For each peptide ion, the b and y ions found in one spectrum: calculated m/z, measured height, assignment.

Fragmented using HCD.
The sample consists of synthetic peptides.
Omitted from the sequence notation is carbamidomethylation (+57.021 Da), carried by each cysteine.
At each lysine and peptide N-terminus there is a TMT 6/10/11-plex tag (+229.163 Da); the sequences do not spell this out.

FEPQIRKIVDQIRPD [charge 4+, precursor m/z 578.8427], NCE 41
<peaks>
231.098: 49 = y2
377.239: 234 = b1
387.199: 370 = y3
453.283: 25 = b7³⁺
500.283: 74 = y4
500.793: 62 = b6²⁺
506.281: 765 = b2
524.001: 37 = b9³⁺
562.343: 999 = b10³⁺
603.030: 333 = y13³⁺
605.029: 321 = b11³⁺
628.341: 518 = y5
642.724: 62 = b12³⁺
646.044: 25 = y14³⁺
656.893: 99 = y9²⁺
731.393: 136 = b4
743.368: 123 = y6
791.486: 49 = y11²⁺
842.437: 86 = y7
843.011: 123 = b10²⁺
844.477: 62 = b5
907.040: 49 = b11²⁺
955.521: 49 = y8
1000.578: 99 = b6
</peaks>

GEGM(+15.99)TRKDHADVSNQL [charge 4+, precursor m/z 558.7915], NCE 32
<peaks>
132.102: 120 = y1
260.160: 40 = y2
416.234: 10 = b2
450.580: 90 = b8³⁺
461.235: 120 = y4
496.266: 60 = b9³⁺
519.945: 60 = b10³⁺
558.287: 889 = b11³⁺
591.310: 480 = b12³⁺
620.321: 559 = b13³⁺
649.325: 70 = y15³⁺
658.335: 999 = b14³⁺
675.366: 80 = b8²⁺
701.021: 470 = b15³⁺
</peaks>

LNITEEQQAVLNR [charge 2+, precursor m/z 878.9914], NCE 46
<peaks>
175.119: 659 = y1
289.162: 130 = y2
343.254: 729 = b1
402.246: 120 = y3
457.297: 999 = b2
479.259: 10 = y8²⁺
501.314: 80 = y4
570.381: 410 = b3
572.352: 110 = y5
671.429: 310 = b4
700.410: 50 = y6
800.472: 440 = b5
828.469: 110 = y7
929.514: 270 = b6
957.511: 70 = y8
1057.573: 120 = b7
1086.554: 30 = y9
1185.631: 30 = b8
1187.601: 40 = y10
1256.668: 10 = b9
1300.686: 10 = y11
1414.729: 10 = y12
</peaks>

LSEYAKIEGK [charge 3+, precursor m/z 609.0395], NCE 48
<peaks>
343.254: 849 = b1
376.276: 370 = y1
430.286: 519 = b2
433.297: 989 = y2
516.845: 40 = y5²⁺
552.363: 80 = y6²⁺
559.329: 999 = b3
562.340: 719 = y3
575.847: 160 = b6²⁺
632.389: 40 = b7²⁺
633.895: 70 = y7²⁺
675.424: 410 = y4
696.911: 30 = b8²⁺
722.392: 529 = b4
741.932: 50 = y9²⁺
793.429: 380 = b5
</peaks>

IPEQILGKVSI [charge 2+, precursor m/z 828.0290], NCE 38
<peaks>
343.254: 999 = b1
440.307: 20 = b2
569.350: 60 = b3
656.906: 40 = y10²⁺
669.431: 150 = b8²⁺
675.460: 60 = y4
697.408: 70 = b4
718.966: 80 = b9²⁺
732.482: 270 = y5
762.482: 40 = b10²⁺
810.492: 70 = b5
845.566: 230 = y6
923.576: 50 = b6
958.650: 70 = y7
980.598: 20 = b7
1086.708: 50 = y8
1215.751: 20 = y9
1312.804: 470 = y10
</peaks>

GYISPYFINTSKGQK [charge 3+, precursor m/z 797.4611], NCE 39
<peaks>
287.192: 410 = b1
376.276: 370 = y1
450.255: 999 = b2
459.810: 70 = y4²⁺
503.326: 140 = y5²⁺
504.334: 90 = y2
553.850: 150 = y6²⁺
561.356: 400 = y3
563.339: 629 = b3
610.872: 150 = y7²⁺
650.371: 799 = b4
667.414: 150 = y8²⁺
740.948: 100 = y9²⁺
747.424: 30 = b5
822.480: 30 = y10²⁺
871.006: 180 = y11²⁺
910.487: 310 = b6
914.522: 110 = y12²⁺
915.514: 40 = b12²⁺
918.614: 80 = y4
1005.646: 130 = y5
1008.054: 30 = b14²⁺
1057.556: 200 = b7
1106.693: 80 = y6
1170.640: 50 = b8
1220.736: 130 = y7
1284.683: 20 = b9
1333.820: 60 = y8
</peaks>

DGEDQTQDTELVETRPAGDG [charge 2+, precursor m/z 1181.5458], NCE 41
<peaks>
191.066: 20 = y2
319.125: 60 = y4
345.197: 470 = b1
402.219: 150 = b2
416.178: 440 = y5
531.261: 270 = b3
572.279: 100 = y6
646.288: 999 = b4
673.326: 430 = y7
774.347: 260 = b5
802.369: 70 = y8
875.394: 130 = b6
901.437: 60 = y9
1003.453: 80 = b7
1014.521: 110 = y10
1118.480: 210 = b8
1143.564: 40 = y11
1219.528: 60 = b9
1244.612: 200 = y12
1348.570: 110 = b10
1359.639: 50 = y13
</peaks>